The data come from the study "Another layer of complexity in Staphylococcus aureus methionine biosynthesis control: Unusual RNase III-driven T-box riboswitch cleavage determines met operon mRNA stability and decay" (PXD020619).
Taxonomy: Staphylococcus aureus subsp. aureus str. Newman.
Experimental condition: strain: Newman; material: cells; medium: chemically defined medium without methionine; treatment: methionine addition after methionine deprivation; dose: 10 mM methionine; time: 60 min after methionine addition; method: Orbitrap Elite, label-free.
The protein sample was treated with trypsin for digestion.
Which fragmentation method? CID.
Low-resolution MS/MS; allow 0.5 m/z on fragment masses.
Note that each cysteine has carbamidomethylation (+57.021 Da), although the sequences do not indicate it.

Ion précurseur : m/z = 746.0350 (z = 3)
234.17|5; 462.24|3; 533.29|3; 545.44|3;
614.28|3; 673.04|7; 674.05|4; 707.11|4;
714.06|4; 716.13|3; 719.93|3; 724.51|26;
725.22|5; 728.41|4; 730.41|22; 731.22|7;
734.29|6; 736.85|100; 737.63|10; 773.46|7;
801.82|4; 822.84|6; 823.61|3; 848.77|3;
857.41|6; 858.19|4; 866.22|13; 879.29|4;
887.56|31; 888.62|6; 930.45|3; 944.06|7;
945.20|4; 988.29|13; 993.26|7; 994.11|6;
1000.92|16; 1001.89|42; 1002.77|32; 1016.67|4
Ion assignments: 234.17 [y2], 533.29 [y5], 887.56 [y8], 1016.67 [y9], 673.04 [y12++], 866.22 [y15++], 1001.89 [b17++], 988.29 [b8-H2O], 888.62 [y8 M+1]
Assignment: M[Oxidation]T[Dehydrated]FKQEENTIEVVRPSDSK, probability 0.50 / M[Oxidation]TFKQEE[Dehydrated]NTIEVVRPSDSK, probability 0.20 / M[Oxidation]TFKQE[Dehydrated]ENTIEVVRPSDSK, probability 0.10 / M[Oxidation]TFKQEENT[Dehydrated]IEVVRPSDSK, probability 0.05 / none of these, probability 0.15
The peaks do not settle the modification site.
Protein match: Large ribosomal subunit protein uL6 (rplF, A6QJ77)
Protein positions: 41-59
Protein's organism: Staphylococcus aureus